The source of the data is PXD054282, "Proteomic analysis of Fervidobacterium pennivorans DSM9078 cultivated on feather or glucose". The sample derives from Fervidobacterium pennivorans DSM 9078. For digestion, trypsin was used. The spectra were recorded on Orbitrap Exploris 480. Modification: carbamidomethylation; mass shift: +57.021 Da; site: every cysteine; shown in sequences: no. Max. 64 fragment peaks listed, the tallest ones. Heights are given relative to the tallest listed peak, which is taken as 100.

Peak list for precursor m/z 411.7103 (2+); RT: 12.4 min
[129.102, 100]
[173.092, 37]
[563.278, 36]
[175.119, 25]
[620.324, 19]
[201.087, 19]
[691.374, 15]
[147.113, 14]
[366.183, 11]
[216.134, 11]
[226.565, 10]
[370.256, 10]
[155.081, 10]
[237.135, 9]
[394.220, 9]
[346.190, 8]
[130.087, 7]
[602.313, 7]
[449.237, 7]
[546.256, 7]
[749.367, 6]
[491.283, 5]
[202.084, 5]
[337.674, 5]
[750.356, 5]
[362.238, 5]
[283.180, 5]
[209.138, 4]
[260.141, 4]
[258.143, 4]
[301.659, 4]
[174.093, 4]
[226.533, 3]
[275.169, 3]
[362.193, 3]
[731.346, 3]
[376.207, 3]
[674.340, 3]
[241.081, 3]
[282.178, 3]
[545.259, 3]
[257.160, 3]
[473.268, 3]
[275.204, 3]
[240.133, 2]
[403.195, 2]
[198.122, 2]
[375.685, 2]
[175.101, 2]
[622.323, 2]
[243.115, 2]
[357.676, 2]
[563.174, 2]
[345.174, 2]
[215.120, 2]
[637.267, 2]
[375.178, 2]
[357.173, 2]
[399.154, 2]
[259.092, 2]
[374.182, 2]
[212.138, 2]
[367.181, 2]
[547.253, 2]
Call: MKNSSQK - 98%
PTMs: none
Formula: C32H59N11O12S
Calculated mass: 821.4065 Da
Precursor mass error: -0.6 ppm
Cleavages seen: 5 of 6
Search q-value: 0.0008
Organism: Fervidobacterium pennivorans
Fragment matches: 129.102 (y1-H2O), 130.087 (y1-NH3), 147.113 (y1), 243.115 (b2-NH3), 257.160 (y2-H2O), 258.143 (y2-NH3), 260.141 (b2), 275.169 (y2), 337.674 (y6-NH3^2), 345.174 (y3-NH3), 346.190 (y6^2), 374.182 (b3), 403.195 (parent-NH3^2), 449.237 (y4), 545.259 (y5-H2O), 546.256 (y5-NH3), 563.278 (y5), 674.340 (y6-NH3), 691.374 (y6)
Probably mixed in: AEEESKK, charge 2, m/z 410.71; its peaks: 201.087 (b2), 362.238 (y3), 491.283 (y4), 620.324 (y5), 749.367 (y6)